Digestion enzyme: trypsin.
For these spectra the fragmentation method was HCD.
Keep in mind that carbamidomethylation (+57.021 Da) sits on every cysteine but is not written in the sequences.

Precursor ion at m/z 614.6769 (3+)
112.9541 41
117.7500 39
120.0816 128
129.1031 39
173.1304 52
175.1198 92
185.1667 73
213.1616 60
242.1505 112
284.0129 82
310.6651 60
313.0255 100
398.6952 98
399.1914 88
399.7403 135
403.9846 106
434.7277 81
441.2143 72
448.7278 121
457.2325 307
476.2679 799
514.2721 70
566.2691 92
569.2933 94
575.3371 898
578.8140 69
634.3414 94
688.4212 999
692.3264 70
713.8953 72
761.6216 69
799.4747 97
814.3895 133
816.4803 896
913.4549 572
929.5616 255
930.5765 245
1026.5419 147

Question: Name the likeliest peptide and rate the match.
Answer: KHDGQFTVIQLVGMLR
Chance of being right: 0.99

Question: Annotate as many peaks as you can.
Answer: 120.0816 imm(F), 175.1198 y1, 185.1667 int. VI-CO, 213.1616 int. VI, 242.1505 int. IQ, 398.6952 b7-H2O^2, 457.2325 b8^2, 476.2679 y4, 566.2691 b5, 569.2933 b10-NH3^2, 575.3371 y5, 634.3414 b11^2, 688.4212 y6, 814.3895 b7, 816.4803 y7, 913.4549 b8, 929.5616 y8, 1026.5419 b9

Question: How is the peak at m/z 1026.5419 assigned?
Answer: Identity of m/z 1026.5419: b9 - the first 9 residues (KHDGQFTVI), charge 1+.

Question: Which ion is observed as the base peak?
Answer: The ion observed at m/z 688.4212 is y6. It represents the last 6 residues (LVGMLR), charge 1+.

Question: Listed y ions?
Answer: y1, y4, y5, y6, y7 and y8.